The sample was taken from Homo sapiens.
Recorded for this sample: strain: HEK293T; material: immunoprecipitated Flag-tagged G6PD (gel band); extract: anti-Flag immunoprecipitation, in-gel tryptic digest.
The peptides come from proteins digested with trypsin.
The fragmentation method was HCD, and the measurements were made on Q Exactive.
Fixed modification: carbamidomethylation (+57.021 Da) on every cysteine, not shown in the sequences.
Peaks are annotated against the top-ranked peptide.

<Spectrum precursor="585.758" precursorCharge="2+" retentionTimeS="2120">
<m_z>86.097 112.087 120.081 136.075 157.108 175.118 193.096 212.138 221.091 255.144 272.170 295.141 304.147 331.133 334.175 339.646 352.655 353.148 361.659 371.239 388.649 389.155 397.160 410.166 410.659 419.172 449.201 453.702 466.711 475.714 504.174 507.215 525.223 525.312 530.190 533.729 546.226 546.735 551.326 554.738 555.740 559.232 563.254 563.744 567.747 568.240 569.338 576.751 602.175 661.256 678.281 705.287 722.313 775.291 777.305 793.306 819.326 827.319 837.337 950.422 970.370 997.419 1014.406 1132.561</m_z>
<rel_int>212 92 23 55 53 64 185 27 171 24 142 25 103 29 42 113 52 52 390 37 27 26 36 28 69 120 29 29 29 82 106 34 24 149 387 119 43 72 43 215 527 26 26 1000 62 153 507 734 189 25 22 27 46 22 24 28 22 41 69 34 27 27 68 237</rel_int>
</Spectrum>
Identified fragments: y1 +R 175.118, y2 +P 272.170, y3 +V 371.239, y5 +PT 569.338, y6 +D[+37.9469] 722.313, y6^2 361.659, y7 +D 837.337, y7^2 419.172, y8 +L 950.422, y8^2 475.714, b2 +GY 221.091, b3 +L 334.175, b4 +D 449.201, b5 +D[+37.9469] 602.175, y1-18 157.108, y2-17 255.144, y5-18 551.326, y6-17 705.287, y6-18^2 352.655, y6-17^2 353.148, y7-18 819.326, y7-18^2 410.166, y7-17^2 410.659, y8-18^2 466.711, a2 193.096, parent-18^2 576.751, imm. L/I 86.097, imm. R-17 112.087, imm. Y 136.075
Sequence: GYLDDPTVPR with a calcium ion in place of two protons (+37.947 Da) (unlocalised) (high)
Protein: Glucose-6-phosphate 1-dehydrogenase (G6PD, P11413); Organism: Homo sapiens